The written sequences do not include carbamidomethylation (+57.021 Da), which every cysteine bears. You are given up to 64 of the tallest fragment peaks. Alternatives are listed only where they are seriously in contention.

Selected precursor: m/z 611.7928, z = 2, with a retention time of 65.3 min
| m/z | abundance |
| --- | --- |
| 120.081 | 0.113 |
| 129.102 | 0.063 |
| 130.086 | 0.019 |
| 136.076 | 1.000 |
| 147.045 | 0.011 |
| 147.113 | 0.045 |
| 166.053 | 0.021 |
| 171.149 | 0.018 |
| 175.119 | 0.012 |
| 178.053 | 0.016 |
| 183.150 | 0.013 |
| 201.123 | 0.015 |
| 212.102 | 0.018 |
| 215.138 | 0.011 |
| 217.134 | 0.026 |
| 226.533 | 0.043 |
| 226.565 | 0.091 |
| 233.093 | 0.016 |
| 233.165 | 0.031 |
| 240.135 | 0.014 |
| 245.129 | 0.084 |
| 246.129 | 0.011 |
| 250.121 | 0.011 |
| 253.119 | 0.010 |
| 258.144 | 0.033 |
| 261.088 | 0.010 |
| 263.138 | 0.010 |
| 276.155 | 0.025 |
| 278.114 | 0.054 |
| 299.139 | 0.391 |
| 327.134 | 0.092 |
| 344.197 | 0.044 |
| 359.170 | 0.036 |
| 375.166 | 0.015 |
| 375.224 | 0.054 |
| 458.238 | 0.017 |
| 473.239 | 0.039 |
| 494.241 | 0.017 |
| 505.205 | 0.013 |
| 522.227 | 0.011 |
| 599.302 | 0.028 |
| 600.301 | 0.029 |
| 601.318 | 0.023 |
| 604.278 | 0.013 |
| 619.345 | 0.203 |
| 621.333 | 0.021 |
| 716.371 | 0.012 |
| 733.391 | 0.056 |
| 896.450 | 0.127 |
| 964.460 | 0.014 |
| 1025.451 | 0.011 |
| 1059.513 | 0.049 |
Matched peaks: [(147.113, "y1 +K"), (276.155, "y2 +E"), (375.224, "y3 +V"), (619.345, "y5 +PF"), (733.391, "y6 +N"), (896.450, "y7 +Y"), (1059.513, "y8 +Y"), (327.134, "b2 +YY"), (129.102, "y1-H2O"), (130.086, "y1-NH3"), (258.144, "y2-H2O"), (299.139, "a2"), (212.102, "NP internal"), (217.134, "PF-CO internal"), (245.129, "PF internal"), (250.121, "YN-CO internal"), (278.114, "YN internal"), (344.197, "PFV internal"), (359.170, "NPF internal"), (375.166, "YNP internal"), (458.238, "NPFV internal"), (473.239, "PFVE internal"), (120.081, "imm. F"), (136.076, "imm. Y")]
Peptide call: YYYNPFVEK, confident, 99%
Mass error: +0.3 ppm
Share of listed intensity explained: 83%
Cleavages seen: 7 of 8
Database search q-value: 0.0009
Order not shown by the fragments: P5-F6

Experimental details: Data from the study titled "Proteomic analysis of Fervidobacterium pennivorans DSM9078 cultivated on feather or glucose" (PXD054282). Sample from Fervidobacterium pennivorans DSM 9078. The study asks which enzymes the thermophilic anaerobe Fervidobacterium pennivorans DSM 9078 uses to degrade chicken feather keratin. Cells were grown with feather or glucose as the sole carbon source, and both the cellular proteome and the exoproteome were analysed by label-free shotgun proteomics. Recorded for this sample: strain: DSM 9078; genome: CP003260. Enzyme: trypsin. Mass spectrometer used: Orbitrap Exploris 480.